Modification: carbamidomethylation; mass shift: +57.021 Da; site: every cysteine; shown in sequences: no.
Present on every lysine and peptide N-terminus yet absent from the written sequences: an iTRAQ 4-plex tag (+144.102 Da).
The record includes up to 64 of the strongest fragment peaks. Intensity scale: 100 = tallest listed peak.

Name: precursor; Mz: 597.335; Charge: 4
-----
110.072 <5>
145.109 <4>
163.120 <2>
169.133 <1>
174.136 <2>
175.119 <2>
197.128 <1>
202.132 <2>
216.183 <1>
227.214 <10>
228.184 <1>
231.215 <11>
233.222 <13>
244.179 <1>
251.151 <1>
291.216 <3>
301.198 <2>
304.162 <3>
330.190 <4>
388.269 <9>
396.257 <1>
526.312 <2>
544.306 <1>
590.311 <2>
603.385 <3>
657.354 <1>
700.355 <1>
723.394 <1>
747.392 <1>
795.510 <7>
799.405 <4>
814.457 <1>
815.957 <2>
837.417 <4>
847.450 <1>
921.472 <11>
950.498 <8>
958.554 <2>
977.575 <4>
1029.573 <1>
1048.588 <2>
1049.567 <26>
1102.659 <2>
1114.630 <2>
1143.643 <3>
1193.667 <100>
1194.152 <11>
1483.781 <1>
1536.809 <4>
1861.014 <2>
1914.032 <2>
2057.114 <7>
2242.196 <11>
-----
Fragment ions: imm H at 110.072; intact tag at 145.109; a(1) at 174.136; b(1) at 202.132; y(1) at 291.216; b(2) at 330.190; y(2) at 388.269; y(4)^2 at 396.257; b(4) at 526.312; y(10)^3 at 544.306; b(5) at 657.354; y(10)^2 at 815.957; y(6) at 977.575; y(7) at 1114.630; b(8) at 1143.643; precursor^2 at 1193.667; y(12) at 1861.014; y(14) at 2057.114
Match: GQPVMVKDEHGEMKPK 99%
Formula: C93[13C]12H176N26[15N]4O28S2
Theoretical neutral mass: 2385.2996 Da
Cleavages seen: 11 of 15
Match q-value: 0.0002
Observed mass: 2385.311 Da
Order not fixed by the main ion series: P3-V4, K7-D8, G11-E12, M13-K14

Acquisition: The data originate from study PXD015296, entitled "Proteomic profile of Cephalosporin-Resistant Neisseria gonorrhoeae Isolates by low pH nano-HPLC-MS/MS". Taxonomy: Neisseria gonorrhoeae. Cells grown 20 h on GC agar, lysed in urea/SDS with sonication, reduced, alkylated, acetone-precipitated, trypsin-digested, iTRAQ 4plex labelled and pooled; high-pH RP fractionation into 12 fractions; nano-LC C18 on Q Exactive. Conditions of this sample: material: cells; medium: GC agar; time: 20 h growth; extract: whole-cell lysate, tryptic peptides; itraq channels: reference strain ATCC 49226 (114) and three cephalosporin-resistant clinical isolates (115, 116, 117). Protease used: trypsin. Measurements were performed with Q Exactive as the instrument.